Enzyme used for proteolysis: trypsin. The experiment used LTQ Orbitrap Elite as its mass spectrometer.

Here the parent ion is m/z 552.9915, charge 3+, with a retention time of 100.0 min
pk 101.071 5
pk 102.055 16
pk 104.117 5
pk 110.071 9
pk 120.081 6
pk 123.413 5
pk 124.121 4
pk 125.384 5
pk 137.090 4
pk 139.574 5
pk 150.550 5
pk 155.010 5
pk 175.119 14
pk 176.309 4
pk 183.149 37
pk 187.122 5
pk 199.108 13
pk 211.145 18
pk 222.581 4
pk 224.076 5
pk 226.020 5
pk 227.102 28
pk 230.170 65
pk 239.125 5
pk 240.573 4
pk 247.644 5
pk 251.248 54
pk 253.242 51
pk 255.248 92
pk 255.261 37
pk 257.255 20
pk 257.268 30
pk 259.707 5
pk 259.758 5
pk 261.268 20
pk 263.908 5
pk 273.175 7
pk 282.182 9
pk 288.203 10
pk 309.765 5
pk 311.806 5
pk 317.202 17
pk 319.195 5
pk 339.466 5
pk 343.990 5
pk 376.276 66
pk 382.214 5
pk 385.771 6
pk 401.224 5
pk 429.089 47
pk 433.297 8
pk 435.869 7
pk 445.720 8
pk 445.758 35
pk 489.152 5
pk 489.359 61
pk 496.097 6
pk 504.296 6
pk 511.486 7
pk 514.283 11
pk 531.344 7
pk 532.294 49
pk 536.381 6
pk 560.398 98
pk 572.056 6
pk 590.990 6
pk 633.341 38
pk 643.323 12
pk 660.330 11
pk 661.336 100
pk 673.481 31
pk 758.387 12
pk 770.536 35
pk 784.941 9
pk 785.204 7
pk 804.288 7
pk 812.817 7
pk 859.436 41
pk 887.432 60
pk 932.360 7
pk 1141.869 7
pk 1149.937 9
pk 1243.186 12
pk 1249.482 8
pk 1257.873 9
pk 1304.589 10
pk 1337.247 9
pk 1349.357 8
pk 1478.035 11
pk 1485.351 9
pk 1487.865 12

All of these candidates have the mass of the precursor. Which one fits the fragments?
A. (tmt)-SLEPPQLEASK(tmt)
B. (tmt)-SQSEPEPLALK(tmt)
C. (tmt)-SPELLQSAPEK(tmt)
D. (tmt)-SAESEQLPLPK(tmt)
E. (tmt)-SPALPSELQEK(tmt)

B fits best. Series b and y, matched ions: 2 for A, 11 for B, 2 for C, 2 for D and 2 for E.

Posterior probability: 0.99
Identified fragments: 101.071 is Q immonium; 102.055 is E immonium; 230.170 is intact tag; 282.182 is internal PLA; 317.202 is b1; 376.276 is y1; 385.771 is y5 2+; 489.359 is y2; 504.296 is a3; 514.283 is b3-H2O; 532.294 is b3; 560.398 is y3; 633.341 is a4; 643.323 is b4-H2O; 661.336 is b4; 673.481 is y4; 758.387 is b5; 770.536 is y5; 859.436 is a6; 887.432 is b6